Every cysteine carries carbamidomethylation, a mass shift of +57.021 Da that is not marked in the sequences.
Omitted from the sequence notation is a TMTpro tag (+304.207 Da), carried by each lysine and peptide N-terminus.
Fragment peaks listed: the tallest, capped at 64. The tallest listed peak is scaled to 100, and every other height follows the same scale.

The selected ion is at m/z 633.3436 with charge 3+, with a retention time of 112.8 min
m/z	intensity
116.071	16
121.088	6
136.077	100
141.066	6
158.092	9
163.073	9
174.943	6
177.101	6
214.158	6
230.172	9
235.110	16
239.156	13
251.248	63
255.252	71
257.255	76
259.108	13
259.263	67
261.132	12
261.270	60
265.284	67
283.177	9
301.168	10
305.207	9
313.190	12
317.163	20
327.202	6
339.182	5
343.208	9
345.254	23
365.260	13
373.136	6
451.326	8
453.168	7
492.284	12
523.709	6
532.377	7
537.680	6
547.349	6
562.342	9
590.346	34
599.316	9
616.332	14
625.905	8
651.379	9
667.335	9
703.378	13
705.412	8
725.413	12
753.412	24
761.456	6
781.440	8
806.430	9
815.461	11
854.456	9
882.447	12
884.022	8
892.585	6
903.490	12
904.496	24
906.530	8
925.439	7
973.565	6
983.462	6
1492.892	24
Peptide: EGVYEISLSPTGVSR
Confidence in the match: high
Next best: none
Elemental formula: C77[13C]7H137N19[15N]2O28
Calculated mass: 1897.0117 Da
Bonds covered: 6 of 14
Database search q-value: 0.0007
Order not shown by the fragments: E1-V3, S7-L8, P10-R15
Ion assignments: {"imm. Y": 136.08, "y1-17": 158.09, "y3-18": 343.21, "a3": 562.34, "b3": 590.35, "y6-17": 599.32, "y6": 616.33, "y7": 703.38, "a4": 725.41, "b4": 753.41, "a5": 854.46, "b5": 882.45, "y9": 903.49}

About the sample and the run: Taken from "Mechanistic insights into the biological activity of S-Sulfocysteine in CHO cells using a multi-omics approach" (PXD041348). The sample under study is from Cricetulus griseus. Experimental condition: run type: fraction series; strain: CHO-K1 GS; material: cells; extract: tryptic peptides, high pH reversed-phase fraction; fraction: fraction 2. The digesting enzyme was trypsin. Data were collected on timsTOF Pro.